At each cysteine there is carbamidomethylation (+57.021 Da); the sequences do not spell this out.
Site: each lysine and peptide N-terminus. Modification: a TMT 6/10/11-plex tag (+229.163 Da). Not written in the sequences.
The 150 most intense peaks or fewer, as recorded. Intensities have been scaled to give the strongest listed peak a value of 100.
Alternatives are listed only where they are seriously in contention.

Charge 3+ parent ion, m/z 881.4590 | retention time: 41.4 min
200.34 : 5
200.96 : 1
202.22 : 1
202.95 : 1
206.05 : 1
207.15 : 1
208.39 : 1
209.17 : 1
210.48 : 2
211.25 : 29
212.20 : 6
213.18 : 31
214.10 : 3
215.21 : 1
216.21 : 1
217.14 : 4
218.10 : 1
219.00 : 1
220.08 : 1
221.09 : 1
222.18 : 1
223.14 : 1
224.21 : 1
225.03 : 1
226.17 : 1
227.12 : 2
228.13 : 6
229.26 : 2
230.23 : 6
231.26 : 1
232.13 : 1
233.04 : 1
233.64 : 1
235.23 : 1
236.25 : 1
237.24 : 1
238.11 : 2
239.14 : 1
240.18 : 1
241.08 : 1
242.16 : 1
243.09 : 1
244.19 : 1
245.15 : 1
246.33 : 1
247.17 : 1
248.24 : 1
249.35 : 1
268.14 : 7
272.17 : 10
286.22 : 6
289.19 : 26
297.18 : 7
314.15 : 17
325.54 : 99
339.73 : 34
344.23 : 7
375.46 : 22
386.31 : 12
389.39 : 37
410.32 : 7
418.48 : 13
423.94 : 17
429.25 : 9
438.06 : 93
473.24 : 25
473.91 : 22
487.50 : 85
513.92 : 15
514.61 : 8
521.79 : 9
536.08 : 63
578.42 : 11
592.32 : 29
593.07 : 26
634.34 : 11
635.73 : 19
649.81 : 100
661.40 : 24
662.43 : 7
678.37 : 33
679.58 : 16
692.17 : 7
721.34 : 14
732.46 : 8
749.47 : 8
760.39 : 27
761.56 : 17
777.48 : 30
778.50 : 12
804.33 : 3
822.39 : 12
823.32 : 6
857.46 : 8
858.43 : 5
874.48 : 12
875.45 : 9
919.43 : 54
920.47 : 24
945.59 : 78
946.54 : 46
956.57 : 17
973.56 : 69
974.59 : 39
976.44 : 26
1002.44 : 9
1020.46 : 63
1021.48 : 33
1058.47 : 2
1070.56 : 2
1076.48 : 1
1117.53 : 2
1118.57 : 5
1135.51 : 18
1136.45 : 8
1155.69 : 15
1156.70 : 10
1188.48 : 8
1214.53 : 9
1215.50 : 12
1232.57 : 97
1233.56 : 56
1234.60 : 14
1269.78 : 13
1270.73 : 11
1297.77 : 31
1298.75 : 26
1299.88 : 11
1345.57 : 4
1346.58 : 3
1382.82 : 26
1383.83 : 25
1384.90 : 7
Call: RYEVPVPLNIPDTPTSSEENR (secure, 99%)
Modifications: only the fixed ones; Theoretical neutral mass: 2641.3550 Da; Backbone bonds with an ion: 16 of 20; Precursor neutral mass: 2641.355 Da
Ion assignments:
ion	m/z
y_2	289.19
y_5	634.34
y_6	721.34
y_7	822.39
y_8	919.43
y_9	1020.46
y_10	1135.51
y_11	1232.57
y_12	1345.57
b_1	386.31
b_3	678.37
b_3++	339.73
b_4	777.48
b_4++	389.39
b_5	874.48
b_5++	438.06
b_6	973.56
b_6++	487.50
b_7	1070.56
b_7++	536.08
b_8++	592.32
b_9	1297.77
b_9++	649.81
y_2-NH3	272.17
y_7-H2O	804.33
y_9-H2O	1002.44
y_10-H2O	1117.53
y_10-NH3	1118.57
y_11-H2O	1214.53
y_11-NH3	1215.50
b_3-NH3	661.40
b_4-NH3	760.39
b_5-NH3	857.46
b_6-NH3	956.57
a_4	749.47
a_6	945.59
a_8	1155.69
a_9	1269.78
b_3-NH3 13C	662.43
b_4-NH3 13C	761.56
b_4 13C	778.50
y_7 13C	823.32
b_5-NH3 13C	858.43
b_5 13C	875.45
y_8 13C	920.47
b_6 13C	974.59
y_9 13C	1021.48
y_10 13C	1136.45
y_11 13C	1233.56
b_9 13C	1298.75
y_12 13C	1346.58

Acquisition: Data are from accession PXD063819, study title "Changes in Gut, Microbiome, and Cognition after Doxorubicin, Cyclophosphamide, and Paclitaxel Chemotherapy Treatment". In terms of species, the sample is from Mus musculus. Protease for the digest: trypsin. Which instrument? Orbitrap Eclipse. Fragment tolerance: 0.5 m/z.